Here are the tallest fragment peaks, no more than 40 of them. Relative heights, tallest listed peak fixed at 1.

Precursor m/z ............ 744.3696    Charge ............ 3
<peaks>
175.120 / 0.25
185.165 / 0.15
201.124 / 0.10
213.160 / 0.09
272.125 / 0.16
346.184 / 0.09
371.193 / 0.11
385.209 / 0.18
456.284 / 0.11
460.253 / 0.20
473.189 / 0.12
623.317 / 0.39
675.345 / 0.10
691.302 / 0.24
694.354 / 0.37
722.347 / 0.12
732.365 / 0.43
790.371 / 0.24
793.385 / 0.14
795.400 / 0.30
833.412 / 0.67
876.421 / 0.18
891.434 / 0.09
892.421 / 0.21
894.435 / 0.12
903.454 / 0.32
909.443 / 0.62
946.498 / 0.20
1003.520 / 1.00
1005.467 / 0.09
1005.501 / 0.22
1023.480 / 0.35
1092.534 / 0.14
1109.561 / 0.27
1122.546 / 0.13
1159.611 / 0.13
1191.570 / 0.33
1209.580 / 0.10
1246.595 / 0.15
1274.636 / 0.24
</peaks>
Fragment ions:
- 175.120: y1
- 460.253: y4
- 623.317: y5
- 694.354: y6
- 795.400: y7
- 909.443: y8
- 1109.561: y10
- 722.347: b7
- 793.385: b8
- 894.435: b9
- 1023.480: b10
- 1122.546: b11
- 1209.580: b12
- 891.434: y8-H2O
- 892.421: y8-NH3
- 1005.501: y9-NH3
- 1092.534: y10-NH3
- 876.421: b9-H2O
- 1005.467: b10-H2O
- 1191.570: b12-H2O
- 201.124: int SL
Candidate peptides:
* TGTPHEVATEVSLNTAYGVER: 99%
PTMs: none
Error: +0.2 ppm
Matched intensity: 50%
Bond coverage: 12 of 20
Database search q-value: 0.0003
Neutral mass: 2230.087 Da
Order taken from the database: T1-V7, G18-E20

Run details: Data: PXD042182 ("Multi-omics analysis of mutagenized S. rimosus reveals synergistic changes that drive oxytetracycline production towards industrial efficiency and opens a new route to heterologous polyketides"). Taxonomy: Streptomyces rimosus subsp. rimosus. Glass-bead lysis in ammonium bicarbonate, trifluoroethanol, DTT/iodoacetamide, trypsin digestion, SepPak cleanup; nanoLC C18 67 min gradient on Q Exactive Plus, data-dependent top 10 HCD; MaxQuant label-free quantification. Digestion enzyme: trypsin. The peak lists were processed by MaxQuant, which moves fragments of known charge to their 1+ m/z.